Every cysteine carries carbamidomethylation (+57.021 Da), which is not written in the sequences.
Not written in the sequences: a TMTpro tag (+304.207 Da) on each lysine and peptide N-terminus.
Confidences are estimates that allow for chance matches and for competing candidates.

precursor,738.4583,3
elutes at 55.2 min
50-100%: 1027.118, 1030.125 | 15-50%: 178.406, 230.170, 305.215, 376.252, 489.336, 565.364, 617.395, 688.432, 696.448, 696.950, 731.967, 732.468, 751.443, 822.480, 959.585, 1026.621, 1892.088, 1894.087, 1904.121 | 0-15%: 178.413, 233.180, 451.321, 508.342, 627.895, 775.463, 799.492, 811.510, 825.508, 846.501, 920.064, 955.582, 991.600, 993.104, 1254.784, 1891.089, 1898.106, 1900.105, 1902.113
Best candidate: ALQASALKAWGGK (confidence 99%)
Theoretical neutral mass: 2212.3514 Da
Mass error: +0.8 ppm
Bond coverage: 12 of 12
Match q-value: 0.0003
Order not fixed by the main ion series: none
Peak identities:
ion	m/z
y3	565.364
y4	751.443
y5	822.480
b9²⁺ 13C	732.468
b1	376.252
b8²⁺ 13C	696.950
b8²⁺	696.448
b9²⁺	731.967
b2	489.336
b3	617.395
b7	959.585
b4	688.432
cleaved tag	305.215
y2	508.342
b6	846.501
b5	775.463
y6	1254.784
y6²⁺	627.895
y1	451.321

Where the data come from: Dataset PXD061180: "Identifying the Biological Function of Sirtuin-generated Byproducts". Origin (species): Homo sapiens. Digestion was done with trypsin. Precursors were fragmented using HCD; instrument: Orbitrap Fusion Lumos.